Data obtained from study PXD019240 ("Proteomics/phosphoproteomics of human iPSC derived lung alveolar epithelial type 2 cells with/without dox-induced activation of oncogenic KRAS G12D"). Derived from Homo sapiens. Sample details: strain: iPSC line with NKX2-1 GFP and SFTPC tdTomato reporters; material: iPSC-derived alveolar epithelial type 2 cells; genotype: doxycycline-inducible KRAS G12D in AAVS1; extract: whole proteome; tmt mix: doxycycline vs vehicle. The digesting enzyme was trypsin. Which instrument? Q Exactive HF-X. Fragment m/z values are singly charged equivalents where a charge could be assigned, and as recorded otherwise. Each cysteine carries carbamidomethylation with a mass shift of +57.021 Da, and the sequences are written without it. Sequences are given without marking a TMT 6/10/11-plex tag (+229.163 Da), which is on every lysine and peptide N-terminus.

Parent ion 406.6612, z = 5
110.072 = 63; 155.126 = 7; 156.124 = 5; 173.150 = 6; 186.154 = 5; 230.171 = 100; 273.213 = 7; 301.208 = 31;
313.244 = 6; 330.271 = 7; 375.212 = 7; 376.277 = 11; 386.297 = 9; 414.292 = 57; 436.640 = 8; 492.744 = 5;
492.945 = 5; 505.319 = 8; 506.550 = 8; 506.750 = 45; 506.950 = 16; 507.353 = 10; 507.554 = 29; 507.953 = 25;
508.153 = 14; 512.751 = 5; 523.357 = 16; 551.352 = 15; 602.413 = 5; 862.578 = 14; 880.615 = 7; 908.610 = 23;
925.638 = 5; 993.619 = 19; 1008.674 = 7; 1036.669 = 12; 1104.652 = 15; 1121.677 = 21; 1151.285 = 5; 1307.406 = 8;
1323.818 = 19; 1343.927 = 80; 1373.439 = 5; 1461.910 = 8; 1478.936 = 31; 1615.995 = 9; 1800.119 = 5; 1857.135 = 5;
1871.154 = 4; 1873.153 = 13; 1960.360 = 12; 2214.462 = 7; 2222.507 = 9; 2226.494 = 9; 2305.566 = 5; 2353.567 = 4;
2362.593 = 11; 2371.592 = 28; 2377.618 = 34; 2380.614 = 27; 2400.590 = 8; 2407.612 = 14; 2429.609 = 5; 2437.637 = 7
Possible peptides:
- ALHKQMKEK (confidence 99%)
Precursor error: +0.3 ppm
Matched intensity: 47%
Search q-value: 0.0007
Protein match: Cullin-associated NEDD8-dissociated protein 1 (CAND1, Q86VP6)
Order taken from the database: none
Identified fragments:
110.072 = 63 H immonium; 155.126 = 7 unassigned; 156.124 = 5 unassigned; 173.150 = 6 unassigned; 186.154 = 5 unassigned; 230.171 = 100 intact tag; 273.213 = 7 a1; 301.208 = 31 b1;
313.244 = 6 unassigned; 330.271 = 7 unassigned; 375.212 = 7 unassigned; 376.277 = 11 y1; 386.297 = 9 a2; 414.292 = 57 b2; 436.640 = 8 unassigned; 492.744 = 5 unassigned;
492.945 = 5 unassigned; 505.319 = 8 y2; 506.550 = 8 unassigned; 506.750 = 45 unassigned; 506.950 = 16 unassigned; 507.353 = 10 unassigned; 507.554 = 29 unassigned; 507.953 = 25 unassigned;
508.153 = 14 unassigned; 512.751 = 5 unassigned; 523.357 = 16 a3; 551.352 = 15 b3; 602.413 = 5 unassigned; 862.578 = 14 y3; 880.615 = 7 a4; 908.610 = 23 b4;
925.638 = 5 unassigned; 993.619 = 19 y4; 1008.674 = 7 a5; 1036.669 = 12 b5; 1104.652 = 15 y5-NH3; 1121.677 = 21 y5; 1151.285 = 5 unassigned; 1307.406 = 8 unassigned;
1323.818 = 19 unassigned; 1343.927 = 80 unassigned; 1373.439 = 5 unassigned; 1461.910 = 8 y6-NH3; 1478.936 = 31 y6; 1615.995 = 9 y7; 1800.119 = 5 unassigned; 1857.135 = 5 unassigned;
1871.154 = 4 unassigned; 1873.153 = 13 unassigned; 1960.360 = 12 unassigned; 2214.462 = 7 unassigned; 2222.507 = 9 unassigned; 2226.494 = 9 unassigned; 2305.566 = 5 unassigned; 2353.567 = 4 unassigned;
2362.593 = 11 unassigned; 2371.592 = 28 unassigned; 2377.618 = 34 unassigned; 2380.614 = 27 unassigned; 2400.590 = 8 unassigned; 2407.612 = 14 unassigned; 2429.609 = 5 unassigned; 2437.637 = 7 unassigned